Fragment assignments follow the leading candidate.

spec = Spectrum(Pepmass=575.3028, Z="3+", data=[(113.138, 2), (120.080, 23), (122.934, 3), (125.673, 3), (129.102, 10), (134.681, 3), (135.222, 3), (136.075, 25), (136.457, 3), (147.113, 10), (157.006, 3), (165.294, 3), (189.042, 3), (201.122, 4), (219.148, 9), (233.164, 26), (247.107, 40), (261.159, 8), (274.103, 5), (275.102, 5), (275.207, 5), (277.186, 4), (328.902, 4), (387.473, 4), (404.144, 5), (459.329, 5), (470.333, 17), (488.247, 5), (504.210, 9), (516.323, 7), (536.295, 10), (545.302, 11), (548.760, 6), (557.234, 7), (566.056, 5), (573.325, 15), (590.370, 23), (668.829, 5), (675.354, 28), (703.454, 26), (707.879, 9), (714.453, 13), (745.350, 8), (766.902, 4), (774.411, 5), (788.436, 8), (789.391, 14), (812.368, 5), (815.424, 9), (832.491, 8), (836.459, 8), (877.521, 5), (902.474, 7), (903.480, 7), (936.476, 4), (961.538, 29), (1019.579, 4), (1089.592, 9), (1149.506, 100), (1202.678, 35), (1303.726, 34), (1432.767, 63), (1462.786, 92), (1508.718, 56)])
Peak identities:
147.113,y1 +K
275.207,y2 +K
459.329,y4 +AL
590.370,y5 +M
703.454,y6 +L
832.491,y7 +E
961.538,y8 +E
1089.592,y9 +Q
545.302,y9++
1202.678,y10 +L
1303.726,y11 +T
1432.767,y12 +E
789.391,b13++
129.102,y1-H2O
536.295,y9-H2O++
707.879,y12-H2O++
275.102,b2-NH3
404.144,b3-NH3
504.210,b4-H2O
745.350,b6-H2O
136.075,Y immonium
Match: QYETLQEELMALKK (99%)
PTMs: none
Chemical formula: C76H126N18O25S
Monoisotopic mass: 1722.8862 Da
Precursor mass error: +0.2 ppm
Bond coverage: 11 of 13
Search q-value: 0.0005
Protein: Keratin, type I cytoskeletal 9 (KRT9, P35527)
Organism: Homo sapiens
Peptide ends: one end was not made by the enzyme
Residues the ladder does not order: Q1-Y2, A11-L12

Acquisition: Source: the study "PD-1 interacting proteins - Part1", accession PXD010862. The sample derives from Mus musculus. Recorded for this sample: material: CD4+ effector T cells; extract: Strep-Tactin affinity purification of PD-1 complexes. Protease used: trypsin. What were the spectra measured on? Orbitrap Fusion Lumos. Where isotope peaks gave a fragment's charge, it was converted to its singly charged m/z.